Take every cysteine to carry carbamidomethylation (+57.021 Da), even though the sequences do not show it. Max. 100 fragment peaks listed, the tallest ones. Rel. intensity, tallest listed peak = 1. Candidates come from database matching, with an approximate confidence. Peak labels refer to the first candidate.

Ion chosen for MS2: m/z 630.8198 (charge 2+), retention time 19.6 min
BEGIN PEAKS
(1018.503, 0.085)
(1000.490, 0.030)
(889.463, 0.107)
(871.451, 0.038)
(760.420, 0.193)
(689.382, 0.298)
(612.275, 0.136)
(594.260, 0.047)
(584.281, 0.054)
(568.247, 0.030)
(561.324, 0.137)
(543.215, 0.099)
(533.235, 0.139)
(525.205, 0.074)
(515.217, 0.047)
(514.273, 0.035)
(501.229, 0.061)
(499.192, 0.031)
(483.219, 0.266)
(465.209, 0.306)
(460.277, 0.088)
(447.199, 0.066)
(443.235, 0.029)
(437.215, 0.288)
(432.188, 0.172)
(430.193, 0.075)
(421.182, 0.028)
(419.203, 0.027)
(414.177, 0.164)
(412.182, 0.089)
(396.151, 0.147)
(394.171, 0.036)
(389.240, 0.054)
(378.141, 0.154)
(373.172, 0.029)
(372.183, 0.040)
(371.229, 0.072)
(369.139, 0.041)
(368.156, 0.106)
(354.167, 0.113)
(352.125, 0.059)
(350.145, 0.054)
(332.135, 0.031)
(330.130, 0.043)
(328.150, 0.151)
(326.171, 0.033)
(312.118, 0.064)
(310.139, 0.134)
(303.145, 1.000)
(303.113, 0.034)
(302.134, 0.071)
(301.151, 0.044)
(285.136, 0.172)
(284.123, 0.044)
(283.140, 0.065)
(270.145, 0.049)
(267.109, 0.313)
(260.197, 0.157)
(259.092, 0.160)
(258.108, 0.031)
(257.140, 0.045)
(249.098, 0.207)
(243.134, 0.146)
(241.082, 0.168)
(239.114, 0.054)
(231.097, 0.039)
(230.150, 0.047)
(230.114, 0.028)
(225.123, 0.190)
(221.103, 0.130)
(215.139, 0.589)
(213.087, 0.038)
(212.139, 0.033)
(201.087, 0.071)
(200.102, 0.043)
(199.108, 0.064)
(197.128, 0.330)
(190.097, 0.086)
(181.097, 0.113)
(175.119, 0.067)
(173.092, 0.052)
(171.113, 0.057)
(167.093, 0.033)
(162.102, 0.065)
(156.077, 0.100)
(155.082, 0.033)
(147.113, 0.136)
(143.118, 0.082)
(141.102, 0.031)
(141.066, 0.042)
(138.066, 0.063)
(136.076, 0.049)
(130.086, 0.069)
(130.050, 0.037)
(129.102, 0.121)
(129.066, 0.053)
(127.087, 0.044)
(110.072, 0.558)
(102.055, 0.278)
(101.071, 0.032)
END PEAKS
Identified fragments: 147.113 (y1), 260.197 (y2), 389.240 (y3), 460.277 (y4), 561.324 (y5), 689.382 (y7), 760.420 (y8), 889.463 (y9), 1018.503 (y10), 243.134 (b2), 129.102 (y1-18), 130.086 (y1-17), 371.229 (y3-18), 871.451 (y9-18), 1000.490 (y10-18), 225.123 (b2-18), 354.167 (b3-18), 102.055 (a1), 215.139 (a2), 200.102 (int(AGA)), 230.114 (int(GAT)), 258.108 (int(EAG)), 284.123 (int(TAE-18)), 301.151 (int(AGAT)), 302.134 (int(TAE)), 312.118 (int(EEA-18)), 330.130 (int(EEA)), 373.172 (int(ATAE))
Potential peptides:
1. ELEEAGATAEIK, 0.99
Mods: none; Monoisotopic mass: 1259.6245 Da; Share of listed intensity explained: 30%; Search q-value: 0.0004; Precursor neutral mass: 1259.625 Da; Order taken from the database: E1-L2, G6-A7

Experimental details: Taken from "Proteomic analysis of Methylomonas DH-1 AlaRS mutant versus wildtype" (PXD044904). The biological material was derived from Methylomonas sp. Recorded for this sample: strain: DH-1; material: cells; medium: nitrate mineral salts medium with 20% methane. Digestion enzyme: trypsin. The fragmentation method was HCD, and the measurements were made on Q Exactive Plus.